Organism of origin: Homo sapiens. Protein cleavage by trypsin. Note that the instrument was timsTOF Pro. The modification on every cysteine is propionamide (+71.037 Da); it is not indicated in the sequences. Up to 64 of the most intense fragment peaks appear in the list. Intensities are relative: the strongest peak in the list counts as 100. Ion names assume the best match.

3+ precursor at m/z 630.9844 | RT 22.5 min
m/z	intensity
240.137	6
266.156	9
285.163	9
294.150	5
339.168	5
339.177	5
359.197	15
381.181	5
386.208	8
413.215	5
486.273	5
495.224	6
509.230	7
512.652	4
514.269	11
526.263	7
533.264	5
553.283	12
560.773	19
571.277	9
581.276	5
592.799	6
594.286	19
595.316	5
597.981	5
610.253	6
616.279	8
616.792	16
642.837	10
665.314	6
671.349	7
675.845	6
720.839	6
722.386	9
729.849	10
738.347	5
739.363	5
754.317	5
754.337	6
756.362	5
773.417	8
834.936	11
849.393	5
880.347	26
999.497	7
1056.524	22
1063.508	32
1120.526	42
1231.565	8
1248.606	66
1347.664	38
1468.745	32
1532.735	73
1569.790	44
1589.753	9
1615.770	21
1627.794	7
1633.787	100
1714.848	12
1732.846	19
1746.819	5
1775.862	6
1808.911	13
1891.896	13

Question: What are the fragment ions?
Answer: 294.150 y2 +M[Oxidation]K, 381.181 y3 +S, 495.224 y4 +N, 594.286 y5 +V, 722.386 y6 +K, 1063.508 y9 +PED, 1120.526 y10 +G, 560.773 y10^2, 1248.606 y11 +Q, 1347.664 y12 +V, 738.347 y13^2 +Q, 1532.735 y14 +G, 1633.787 y15 +T, 1732.846 y16 +V, 359.197 b4, 773.417 y7-CH4SO, 1231.565 y11-NH3, 616.279 y11-NH3^2, 665.314 y12-H2O^2, 729.849 y13-NH3^2, 1468.745 y14-CH4SO, 1569.790 y15-CH4SO, 1615.770 y15-H2O, 1714.848 y16-H2O, 240.137 b3-H2O, 526.263 b6-H2O, 413.215 int. GQVQ

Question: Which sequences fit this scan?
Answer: GTVTGQVQGPEDKVNSM[Oxidation]K (high, 99%)

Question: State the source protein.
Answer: Acylphosphatase-2 (ACYP2, P14621), residues 46 to 63.

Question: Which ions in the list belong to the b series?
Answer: b4.